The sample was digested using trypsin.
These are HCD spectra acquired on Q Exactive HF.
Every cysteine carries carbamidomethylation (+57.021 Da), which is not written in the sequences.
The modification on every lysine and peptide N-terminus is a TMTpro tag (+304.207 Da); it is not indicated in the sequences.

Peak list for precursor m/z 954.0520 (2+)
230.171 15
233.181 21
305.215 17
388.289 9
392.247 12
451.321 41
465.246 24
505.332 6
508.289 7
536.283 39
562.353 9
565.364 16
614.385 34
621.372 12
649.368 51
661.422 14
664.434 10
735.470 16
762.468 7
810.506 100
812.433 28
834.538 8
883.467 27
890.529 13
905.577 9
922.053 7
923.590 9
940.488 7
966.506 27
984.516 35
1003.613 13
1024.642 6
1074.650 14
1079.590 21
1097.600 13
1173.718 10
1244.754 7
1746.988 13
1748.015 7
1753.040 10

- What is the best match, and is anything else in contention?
  1. CAIYATIPVYK	99%

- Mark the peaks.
  intact tag = 305.215, y1 = 451.321, b1 = 465.246, a2 = 508.289, b2 = 536.283, y2 = 614.385, a3 = 621.372, b3 = 649.368, y4 = 810.506, b4 = 812.433, b5 = 883.467, y5 = 923.590, b6-H2O = 966.506, b6 = 984.516, y6 = 1024.642, b7-H2O = 1079.590, b7 = 1097.600

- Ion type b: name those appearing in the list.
  b1, b2, b3, b4, b5, b6 and b7.

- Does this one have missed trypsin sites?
  Count: 0.

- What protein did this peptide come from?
  Cleavage and polyadenylation specificity factor subunit 2 (CPSF2, Q9P2I0), residues 82 to 92.